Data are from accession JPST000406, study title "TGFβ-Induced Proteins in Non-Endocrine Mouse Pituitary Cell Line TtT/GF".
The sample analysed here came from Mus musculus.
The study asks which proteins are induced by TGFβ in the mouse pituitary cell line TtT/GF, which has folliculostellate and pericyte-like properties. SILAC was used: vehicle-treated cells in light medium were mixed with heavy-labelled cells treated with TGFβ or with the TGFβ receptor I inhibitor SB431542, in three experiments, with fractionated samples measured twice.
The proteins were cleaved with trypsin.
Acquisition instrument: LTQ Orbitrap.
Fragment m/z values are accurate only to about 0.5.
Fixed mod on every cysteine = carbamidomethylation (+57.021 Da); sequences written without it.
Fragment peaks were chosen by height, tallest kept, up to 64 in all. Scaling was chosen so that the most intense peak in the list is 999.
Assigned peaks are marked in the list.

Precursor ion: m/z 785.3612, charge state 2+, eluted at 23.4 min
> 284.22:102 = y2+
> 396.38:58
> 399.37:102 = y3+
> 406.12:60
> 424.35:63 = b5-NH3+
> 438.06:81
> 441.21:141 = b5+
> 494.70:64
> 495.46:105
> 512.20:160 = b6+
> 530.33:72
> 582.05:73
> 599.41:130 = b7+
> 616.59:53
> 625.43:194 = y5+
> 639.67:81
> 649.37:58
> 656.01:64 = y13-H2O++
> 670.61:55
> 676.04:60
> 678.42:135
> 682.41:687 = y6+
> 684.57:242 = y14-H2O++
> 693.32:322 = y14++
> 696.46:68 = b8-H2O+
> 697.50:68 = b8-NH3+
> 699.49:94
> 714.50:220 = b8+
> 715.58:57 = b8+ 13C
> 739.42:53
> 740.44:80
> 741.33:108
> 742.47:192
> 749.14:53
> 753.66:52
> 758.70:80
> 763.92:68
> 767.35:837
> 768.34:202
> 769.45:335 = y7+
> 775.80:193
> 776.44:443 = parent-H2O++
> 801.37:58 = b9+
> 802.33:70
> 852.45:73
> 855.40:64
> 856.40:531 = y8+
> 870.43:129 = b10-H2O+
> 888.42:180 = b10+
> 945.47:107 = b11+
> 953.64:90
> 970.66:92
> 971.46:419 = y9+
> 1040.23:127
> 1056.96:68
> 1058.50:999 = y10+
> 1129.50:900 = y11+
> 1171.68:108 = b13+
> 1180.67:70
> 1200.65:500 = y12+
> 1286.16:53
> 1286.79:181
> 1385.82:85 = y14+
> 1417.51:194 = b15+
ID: ALGQAASDSSGPEDMK[Label:13C(6)] (99%)
Elemental formula: C56[13C]6H102N18O27S
Error: -0.3 ppm
From protein: BOS complex subunit NOMO1 (Nomo1, Q6GQT9)
Protein positions: 1188-1203
Order taken from the database: A1-L2, G3-Q4, P12-E13